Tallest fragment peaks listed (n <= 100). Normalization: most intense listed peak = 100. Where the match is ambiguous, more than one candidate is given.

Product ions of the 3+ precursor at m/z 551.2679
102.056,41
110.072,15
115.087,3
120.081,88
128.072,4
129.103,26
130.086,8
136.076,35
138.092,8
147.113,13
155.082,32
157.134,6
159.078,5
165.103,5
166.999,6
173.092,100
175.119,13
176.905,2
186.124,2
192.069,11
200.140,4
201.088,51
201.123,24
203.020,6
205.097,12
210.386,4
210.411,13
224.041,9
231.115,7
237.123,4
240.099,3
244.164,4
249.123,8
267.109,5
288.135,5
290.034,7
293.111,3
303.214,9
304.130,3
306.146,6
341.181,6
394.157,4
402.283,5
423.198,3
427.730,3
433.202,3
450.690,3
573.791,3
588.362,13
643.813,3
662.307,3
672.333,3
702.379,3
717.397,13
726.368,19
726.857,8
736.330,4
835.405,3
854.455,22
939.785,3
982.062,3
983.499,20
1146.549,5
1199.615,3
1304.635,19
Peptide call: AEFGTYEHEWVRK
Confidence: secure, 99%
Calculated mass: 1650.7791 Da
Precursor mass error: +1.7 ppm
Backbone bonds with an ion: 10 of 12
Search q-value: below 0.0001
Precursor neutral mass: 1650.782 Da
Ions assigned: 102.056: imm. E, 110.072: imm. H, 120.081: imm. F, 129.103: y1-H2O, 130.086: y1-NH3, 136.076: imm. Y, 147.113: y1, 159.078: GT internal, 173.092: a2, 201.088: b2, 205.097: FG internal, 267.109: EH internal, 288.135: FGT-H2O internal, 293.111: YE internal, 303.214: y2, 306.146: FGT internal, 402.283: y3, 427.730: y6++, 573.791: y8++, 588.362: y4, 643.813: y10-H2O++, 717.397: y5, 726.368: y11++, 854.455: y6, 983.499: y7, 1146.549: y8, 1304.635: y10

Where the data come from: Organism(s): Bacillus subtilis subsp. subtilis str. 168. Conditions of this sample: strain: 168. Proteins were proteolysed with trypsin. MS used: Q Exactive.